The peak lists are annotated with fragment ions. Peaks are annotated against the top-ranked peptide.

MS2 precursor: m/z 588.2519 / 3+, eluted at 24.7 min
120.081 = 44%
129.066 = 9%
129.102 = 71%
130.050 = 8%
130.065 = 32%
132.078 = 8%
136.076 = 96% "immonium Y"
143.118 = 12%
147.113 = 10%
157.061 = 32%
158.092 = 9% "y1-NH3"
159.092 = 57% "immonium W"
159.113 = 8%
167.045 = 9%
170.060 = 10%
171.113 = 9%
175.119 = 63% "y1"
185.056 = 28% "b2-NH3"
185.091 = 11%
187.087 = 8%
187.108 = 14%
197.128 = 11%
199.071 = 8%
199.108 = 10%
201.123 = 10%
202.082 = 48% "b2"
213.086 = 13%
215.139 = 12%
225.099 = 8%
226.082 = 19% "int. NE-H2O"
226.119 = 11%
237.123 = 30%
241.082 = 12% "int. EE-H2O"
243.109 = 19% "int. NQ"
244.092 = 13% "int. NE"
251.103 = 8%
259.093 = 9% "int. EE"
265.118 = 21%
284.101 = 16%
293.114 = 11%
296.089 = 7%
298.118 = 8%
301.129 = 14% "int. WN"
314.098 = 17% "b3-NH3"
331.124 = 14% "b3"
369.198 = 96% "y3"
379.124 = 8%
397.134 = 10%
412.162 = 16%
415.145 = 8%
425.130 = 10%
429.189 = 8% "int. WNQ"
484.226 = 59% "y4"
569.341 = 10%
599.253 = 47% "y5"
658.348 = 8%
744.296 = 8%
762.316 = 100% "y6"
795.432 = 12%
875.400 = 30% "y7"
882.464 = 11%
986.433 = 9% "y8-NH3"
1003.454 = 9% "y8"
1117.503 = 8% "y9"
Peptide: SNEEWNQIYDDGHR, 99%
Modifications: none; Formula: C74H103N23O28; Calculated mass: 1761.7343 Da; Precursor error: -0.2 ppm; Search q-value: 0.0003; Source protein: Uncharacterized protein (AA0117_g10769, A0A177DVY5); Location: 428-441; Measured neutral mass: 1761.734 Da

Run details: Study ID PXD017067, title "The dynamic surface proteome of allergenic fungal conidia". Recorded for this sample: organism: Alternaria alternata; material: resting conidia. The protease used was trypsin. Tandem mass spectra were obtained on Q Exactive.